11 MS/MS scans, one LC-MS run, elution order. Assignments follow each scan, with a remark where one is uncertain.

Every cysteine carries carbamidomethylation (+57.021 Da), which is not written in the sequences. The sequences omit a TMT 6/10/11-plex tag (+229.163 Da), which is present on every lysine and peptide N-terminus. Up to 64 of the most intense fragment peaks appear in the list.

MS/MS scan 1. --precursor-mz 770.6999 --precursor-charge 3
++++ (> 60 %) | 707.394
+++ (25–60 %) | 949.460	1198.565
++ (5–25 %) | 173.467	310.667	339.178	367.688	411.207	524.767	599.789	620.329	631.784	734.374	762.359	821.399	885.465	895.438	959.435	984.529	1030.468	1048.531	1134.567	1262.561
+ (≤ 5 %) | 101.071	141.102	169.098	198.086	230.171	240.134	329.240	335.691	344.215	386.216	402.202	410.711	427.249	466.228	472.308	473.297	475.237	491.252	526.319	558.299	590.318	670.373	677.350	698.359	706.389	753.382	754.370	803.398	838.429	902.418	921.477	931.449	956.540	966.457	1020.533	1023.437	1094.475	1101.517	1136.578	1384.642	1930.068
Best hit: VSGM[+15.9949]GGSQVPAAGGMGM[+31.9898]ATGGPR [0.45]; else VSGM[+15.9949]GGSQVPAAGGM[+31.9898]GMATGGPR [0.45]
Localization is not certain.
Fragment ions for the leading candidate:
| m/z | ion |
|---|---|
| 386.216 | y4 |
| 558.299 | y6 |
| 1023.437 | y11 |
| 1094.475 | y12 |
| 1262.561 | y14 |
| 631.784 | y14(2+) |
| 329.240 | b1 |
| 473.297 | b3 |
| 620.329 | b4 |
| 677.350 | b5 |
| 734.374 | b6 |
| 821.399 | b7 |
| 949.460 | b8 |
| 1048.531 | b9 |
| 670.373 | b6-64 |
| 803.398 | b7-18 |
| 885.465 | b8-64 |
| 931.449 | b8-18 |
| 984.529 | b9-64 |
| 1020.533 | a9 |
| 240.134 | int. PAA |
| 101.071 | imm Q |
| 230.171 | intact tag |

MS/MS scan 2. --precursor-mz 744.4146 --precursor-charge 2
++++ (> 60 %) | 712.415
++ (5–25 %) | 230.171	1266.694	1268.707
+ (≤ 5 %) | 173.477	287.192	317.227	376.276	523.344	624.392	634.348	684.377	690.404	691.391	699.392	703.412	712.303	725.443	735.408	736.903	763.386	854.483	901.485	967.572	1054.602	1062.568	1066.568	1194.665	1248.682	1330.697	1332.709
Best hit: GM[+15.9949]SIETTFK [0.90]
Fragment ions:
| m/z | ion |
|---|---|
| 376.276 | y1 |
| 523.344 | y2 |
| 624.392 | y3 |
| 725.443 | y4 |
| 854.483 | y5 |
| 967.572 | y6 |
| 1054.602 | y7 |
| 287.192 | b1 |
| 634.348 | b4 |
| 763.386 | b5 |
| 699.392 | b5-64 |
| 901.485 | b7-64 |
| 712.415 | parent-64(2+) |
| 735.408 | parent-18(2+) |
| 230.171 | intact tag |

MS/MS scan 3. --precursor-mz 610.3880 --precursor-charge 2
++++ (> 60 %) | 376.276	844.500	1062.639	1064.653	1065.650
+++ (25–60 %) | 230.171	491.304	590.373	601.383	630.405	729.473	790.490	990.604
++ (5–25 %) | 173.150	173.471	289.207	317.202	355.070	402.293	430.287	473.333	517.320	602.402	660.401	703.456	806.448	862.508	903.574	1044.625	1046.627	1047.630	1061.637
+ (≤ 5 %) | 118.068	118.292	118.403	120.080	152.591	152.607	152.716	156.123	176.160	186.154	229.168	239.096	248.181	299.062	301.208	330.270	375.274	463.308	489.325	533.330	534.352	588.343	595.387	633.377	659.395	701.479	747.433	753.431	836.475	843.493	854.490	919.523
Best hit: SLSLVDK [0.99]
Fragment ions:
| m/z | ion |
|---|---|
| 376.276 | y1 |
| 491.304 | y2 |
| 590.373 | y3 |
| 703.456 | y4 |
| 790.490 | y5 |
| 903.574 | y6 |
| 317.202 | b1 |
| 430.287 | b2 |
| 517.320 | b3 |
| 630.405 | b4 |
| 729.473 | b5 |
| 844.500 | b6 |
| 289.207 | a1 |
| 402.293 | a2 |
| 489.325 | a3 |
| 701.479 | a5 |
| 601.383 | parent-18(2+) |
| 230.171 | intact tag |

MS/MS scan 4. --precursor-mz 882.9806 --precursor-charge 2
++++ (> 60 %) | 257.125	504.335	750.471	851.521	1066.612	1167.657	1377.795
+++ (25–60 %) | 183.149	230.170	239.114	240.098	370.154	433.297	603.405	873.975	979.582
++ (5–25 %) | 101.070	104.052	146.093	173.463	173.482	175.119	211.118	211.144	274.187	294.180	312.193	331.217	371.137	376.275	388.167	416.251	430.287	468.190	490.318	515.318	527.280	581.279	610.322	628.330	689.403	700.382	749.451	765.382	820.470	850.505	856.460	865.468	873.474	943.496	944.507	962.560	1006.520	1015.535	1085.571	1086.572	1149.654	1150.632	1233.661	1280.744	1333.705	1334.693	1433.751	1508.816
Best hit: TVTFAAGGGLQ[+0.9840]QEVR selected as M+1 [0.40]; else TVTFAAGGGLQQ[+0.9840]EVR selected as M+1 [0.10]
Fragment ions for the leading candidate:
| m/z | ion |
|---|---|
| 175.119 | y1 |
| 274.187 | y2 |
| 1015.535 | y10 |
| 1086.572 | y11 |
| 1334.693 | y13 |
| 1433.751 | y14 |
| 331.217 | b1 |
| 430.287 | b2 |
| 749.451 | b5 |
| 820.470 | b6 |
| 1233.661 | b11 |
| 873.474 | parent-18(2+) |
| 873.975 | parent-17(2+) |
| 101.070 | imm Q |
| 230.170 | intact tag |

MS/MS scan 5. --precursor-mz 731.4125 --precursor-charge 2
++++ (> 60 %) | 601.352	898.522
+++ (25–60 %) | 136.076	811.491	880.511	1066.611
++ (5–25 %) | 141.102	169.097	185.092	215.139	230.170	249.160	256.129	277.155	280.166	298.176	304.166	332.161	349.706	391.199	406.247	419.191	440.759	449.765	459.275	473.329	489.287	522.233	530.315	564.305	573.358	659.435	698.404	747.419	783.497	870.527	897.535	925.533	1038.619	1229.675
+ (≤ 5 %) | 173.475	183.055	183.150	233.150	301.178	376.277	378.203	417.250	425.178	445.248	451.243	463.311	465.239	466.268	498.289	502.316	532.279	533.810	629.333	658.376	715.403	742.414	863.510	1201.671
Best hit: AGTAAPISPAYLT [0.99]
Fragment ions:
| m/z | ion |
|---|---|
| 233.150 | y2 |
| 564.305 | y5 |
| 459.275 | b3 |
| 530.315 | b4 |
| 601.352 | b5 |
| 698.404 | b6 |
| 811.491 | b7 |
| 898.522 | b8 |
| 1066.611 | b10 |
| 1229.675 | b11 |
| 215.139 | y2-18 |
| 378.203 | y3-18 |
| 880.511 | b8-18 |
| 502.316 | a4 |
| 573.358 | a5 |
| 783.497 | a7 |
| 870.527 | a8 |
| 1038.619 | a10 |
| 141.102 | int. AP-28 |
| 169.097 | int. AP |
| 185.092 | int. SP |
| 249.160 | int. YL-28 |
| 256.129 | int. SPA |
| 277.155 | int. YL |
| 280.166 | int. PIS-18 |
| 298.176 | int. PIS |
| 332.161 | int. PAY |
| 419.191 | int. SPAY |
| 445.248 | int. PAYL |
| 466.268 | int. PISPA |
| 629.333 | int. PISPAY |
| 136.076 | imm Y |
| 230.170 | intact tag |

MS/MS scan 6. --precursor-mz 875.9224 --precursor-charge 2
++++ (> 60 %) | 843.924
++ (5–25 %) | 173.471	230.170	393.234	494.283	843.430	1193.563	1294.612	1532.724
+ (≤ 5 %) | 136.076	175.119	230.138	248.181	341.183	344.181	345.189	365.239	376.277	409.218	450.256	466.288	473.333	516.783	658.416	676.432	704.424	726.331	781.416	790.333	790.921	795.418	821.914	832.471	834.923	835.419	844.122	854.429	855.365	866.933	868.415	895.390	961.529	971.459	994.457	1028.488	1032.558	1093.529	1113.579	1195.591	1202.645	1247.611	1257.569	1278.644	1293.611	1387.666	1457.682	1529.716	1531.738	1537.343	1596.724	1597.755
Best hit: YTPLQEAM[+31.9898]M[+15.9949]YAR [0.40]
Fragment ions:
| m/z | ion |
|---|---|
| 175.119 | y1 |
| 409.218 | y3 |
| 790.333 | y6 |
| 1257.569 | y10 |
| 393.234 | b1 |
| 494.283 | b2 |
| 704.424 | b4 |
| 832.471 | b5 |
| 961.529 | b6 |
| 1032.558 | b7 |
| 1195.591 | b8 |
| 726.331 | y6-64 |
| 855.365 | y7-64 |
| 1193.563 | y10-64 |
| 1294.612 | y11-64 |
| 365.239 | a1 |
| 466.288 | a2 |
| 843.924 | parent-64(2+) |
| 136.076 | imm Y |
| 230.170 | intact tag |

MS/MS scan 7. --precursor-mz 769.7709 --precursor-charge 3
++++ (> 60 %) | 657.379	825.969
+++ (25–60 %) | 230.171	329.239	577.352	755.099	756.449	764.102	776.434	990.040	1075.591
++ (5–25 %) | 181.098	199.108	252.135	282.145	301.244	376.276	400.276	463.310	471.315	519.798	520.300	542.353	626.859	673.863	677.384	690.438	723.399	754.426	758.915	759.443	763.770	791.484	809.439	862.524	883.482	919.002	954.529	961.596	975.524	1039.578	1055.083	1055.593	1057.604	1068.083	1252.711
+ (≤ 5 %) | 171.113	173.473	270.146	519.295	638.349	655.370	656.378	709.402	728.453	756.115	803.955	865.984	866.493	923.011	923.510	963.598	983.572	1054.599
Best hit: none found

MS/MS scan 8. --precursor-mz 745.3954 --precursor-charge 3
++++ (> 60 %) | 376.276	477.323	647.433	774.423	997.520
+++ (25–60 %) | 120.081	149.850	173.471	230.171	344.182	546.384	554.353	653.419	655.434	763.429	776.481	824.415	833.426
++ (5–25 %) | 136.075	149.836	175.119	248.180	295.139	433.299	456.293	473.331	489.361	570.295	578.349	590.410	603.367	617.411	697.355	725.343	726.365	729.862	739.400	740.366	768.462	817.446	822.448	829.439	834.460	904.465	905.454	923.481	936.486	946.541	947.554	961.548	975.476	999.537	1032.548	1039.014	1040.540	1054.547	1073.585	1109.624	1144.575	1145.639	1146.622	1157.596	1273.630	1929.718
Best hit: NPLVNN[+0.9840]DFENAEGLTK [0.60]; else NPLVN[+0.9840]NDFENAEGLTK [0.35]
Localization is not certain.
Fragment ions for the leading candidate:
| m/z | ion |
|---|---|
| 376.276 | y1 |
| 477.323 | y2 |
| 590.410 | y3 |
| 647.433 | y4 |
| 776.481 | y5 |
| 961.548 | y7 |
| 554.353 | b3 |
| 653.419 | b4 |
| 997.520 | b7 |
| 1144.575 | b8 |
| 1273.630 | b9 |
| 1073.585 | y8-17 |
| 739.400 | parent-18(3+) |
| 120.081 | imm F |
| 230.171 | intact tag |

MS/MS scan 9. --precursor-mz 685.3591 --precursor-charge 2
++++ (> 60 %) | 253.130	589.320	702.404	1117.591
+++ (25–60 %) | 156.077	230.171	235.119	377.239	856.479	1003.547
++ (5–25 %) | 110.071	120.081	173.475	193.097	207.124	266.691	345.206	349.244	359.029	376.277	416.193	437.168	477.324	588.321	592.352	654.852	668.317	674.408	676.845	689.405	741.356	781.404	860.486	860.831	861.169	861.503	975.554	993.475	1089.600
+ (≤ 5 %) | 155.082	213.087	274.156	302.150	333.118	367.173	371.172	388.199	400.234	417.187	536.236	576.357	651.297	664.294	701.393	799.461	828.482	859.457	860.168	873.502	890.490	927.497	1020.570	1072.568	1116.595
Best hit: FPDIPGFNPH [0.99]
Fragment ions:
| m/z | ion |
|---|---|
| 156.077 | y1 |
| 253.130 | y2 |
| 367.173 | y3 |
| 668.317 | y6 |
| 781.404 | y7 |
| 993.475 | y9 |
| 377.239 | b1 |
| 589.320 | b3 |
| 702.404 | b4 |
| 799.461 | b5 |
| 856.479 | b6 |
| 1003.547 | b7 |
| 1117.591 | b8 |
| 235.119 | y2-18 |
| 349.244 | a1 |
| 674.408 | a4 |
| 828.482 | a6 |
| 975.554 | a7 |
| 1089.600 | a8 |
| 676.845 | parent-17(2+) |
| 155.082 | int. PG |
| 213.087 | int. PD |
| 302.150 | int. PGF |
| 416.193 | int. PGFN |
| 110.071 | imm H |
| 120.081 | imm F |
| 230.171 | intact tag |

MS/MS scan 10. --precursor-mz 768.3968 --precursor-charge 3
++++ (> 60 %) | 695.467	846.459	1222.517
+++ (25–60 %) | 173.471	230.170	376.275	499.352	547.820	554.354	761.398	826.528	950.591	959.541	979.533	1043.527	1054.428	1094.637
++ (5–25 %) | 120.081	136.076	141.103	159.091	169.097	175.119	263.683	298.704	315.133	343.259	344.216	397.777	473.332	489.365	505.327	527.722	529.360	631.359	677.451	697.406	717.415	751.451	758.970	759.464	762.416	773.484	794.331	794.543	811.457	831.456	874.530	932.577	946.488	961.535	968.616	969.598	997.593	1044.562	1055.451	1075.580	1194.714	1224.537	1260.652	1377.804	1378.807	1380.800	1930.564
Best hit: NPIYEIWDPANPTQLM[+15.9949]R [0.70]
Fragment ions:
| m/z | ion |
|---|---|
| 175.119 | y1 |
| 761.398 | y6 |
| 946.488 | y8 |
| 1043.527 | y9 |
| 344.216 | b1 |
| 554.354 | b3 |
| 717.415 | b4 |
| 846.459 | b5 |
| 959.541 | b6 |
| 1260.652 | b8 |
| 697.406 | y6-64 |
| 979.533 | y9-64 |
| 136.076 | imm Y |
| 159.091 | imm W |
| 230.170 | intact tag |

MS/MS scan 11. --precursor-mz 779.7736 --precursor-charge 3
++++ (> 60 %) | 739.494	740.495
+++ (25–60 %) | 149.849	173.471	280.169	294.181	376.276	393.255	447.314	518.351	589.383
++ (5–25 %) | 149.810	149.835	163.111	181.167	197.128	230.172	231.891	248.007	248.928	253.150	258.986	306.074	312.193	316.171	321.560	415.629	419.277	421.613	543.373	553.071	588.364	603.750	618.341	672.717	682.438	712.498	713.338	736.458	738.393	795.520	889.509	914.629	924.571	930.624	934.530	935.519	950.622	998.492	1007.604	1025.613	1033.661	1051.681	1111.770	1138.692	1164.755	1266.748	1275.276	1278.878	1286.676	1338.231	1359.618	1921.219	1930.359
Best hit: IPELLETIQADM[+15.9949]FAAAK selected as M+2 [0.99]
Fragment ions:
| m/z | ion |
|---|---|
| 376.276 | y1 |
| 447.314 | y2 |
| 518.351 | y3 |
| 589.383 | y4 |
| 736.458 | y5 |
| 682.438 | b4 |
| 795.520 | b5 |
| 924.571 | b6 |
| 1025.613 | b7 |
| 1138.692 | b8 |
| 1266.748 | b9 |
| 1007.604 | b7-18 |
| 230.172 | intact tag |

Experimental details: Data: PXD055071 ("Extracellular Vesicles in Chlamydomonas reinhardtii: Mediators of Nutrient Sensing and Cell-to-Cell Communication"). This one is from Chlamydomonas reinhardtii. Conditions of this sample: material: extracellular vesicles from culture medium. Digestion: trypsin. Data were collected with HCD fragmentation on Orbitrap Fusion.